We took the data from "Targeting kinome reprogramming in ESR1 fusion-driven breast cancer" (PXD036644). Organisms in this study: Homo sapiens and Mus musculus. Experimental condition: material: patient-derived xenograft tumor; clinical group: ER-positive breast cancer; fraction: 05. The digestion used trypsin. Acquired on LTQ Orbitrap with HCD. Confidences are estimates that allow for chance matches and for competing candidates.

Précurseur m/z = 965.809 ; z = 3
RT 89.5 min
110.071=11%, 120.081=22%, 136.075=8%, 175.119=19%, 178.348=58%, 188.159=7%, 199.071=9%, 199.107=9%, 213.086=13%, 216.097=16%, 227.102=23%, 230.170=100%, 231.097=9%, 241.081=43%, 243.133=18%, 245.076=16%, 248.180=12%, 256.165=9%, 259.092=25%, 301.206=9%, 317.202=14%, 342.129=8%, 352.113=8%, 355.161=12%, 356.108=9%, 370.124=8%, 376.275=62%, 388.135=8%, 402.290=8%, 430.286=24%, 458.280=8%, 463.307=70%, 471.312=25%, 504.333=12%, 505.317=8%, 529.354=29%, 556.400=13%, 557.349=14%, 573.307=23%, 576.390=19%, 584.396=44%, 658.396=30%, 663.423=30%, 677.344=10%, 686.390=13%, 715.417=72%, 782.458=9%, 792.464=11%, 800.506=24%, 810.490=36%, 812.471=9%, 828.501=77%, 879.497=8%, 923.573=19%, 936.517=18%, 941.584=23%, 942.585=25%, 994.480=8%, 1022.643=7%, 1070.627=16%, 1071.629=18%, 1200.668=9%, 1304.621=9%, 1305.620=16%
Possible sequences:
* (tmt)-SIVEGIIEEEEEDEEGSESISK(tmt) (near certain, 99%)
PTMs: a TMT 6/10/11-plex tag on the N-terminus and a TMT 6/10/11-plex tag on K22
Formula: C116[13C]8H201N25[15N]2O51
Matched intensity: 63%
Bonds covered: 15 of 21
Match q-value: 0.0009
Source protein: Protein phosphatase methylesterase 1 (PPME1, Q9Y570)
Position in protein: 249-270
Organism: Homo sapiens
Measured neutral mass: 2894.405 Da
Order not shown by the fragments: E9-E15
What each peak is: 230.17 [whole tag], 231.10 [int(EE-28)], 241.08 [int(EE-18)], 243.13 [int(IE)], 245.08 [int(ED)], 259.09 [int(EE)], 317.20 [b1], 370.12 [int(EEE-18)], 376.28 [y1], 388.14 [int(EEE)], 402.29 [a2], 430.29 [b2], 463.31 [y2], 529.35 [b3], 576.39 [y3], 658.40 [b4], 663.42 [y4], 715.42 [b5], 792.46 [y5], 800.51 [a6], 810.49 [b6-18], 828.50 [b6], 879.50 [y6], 923.57 [b7-18], 936.52 [y7], 941.58 [b7], 942.59 [b7 isotope], 1070.63 [b8], 1071.63 [b8 isotope]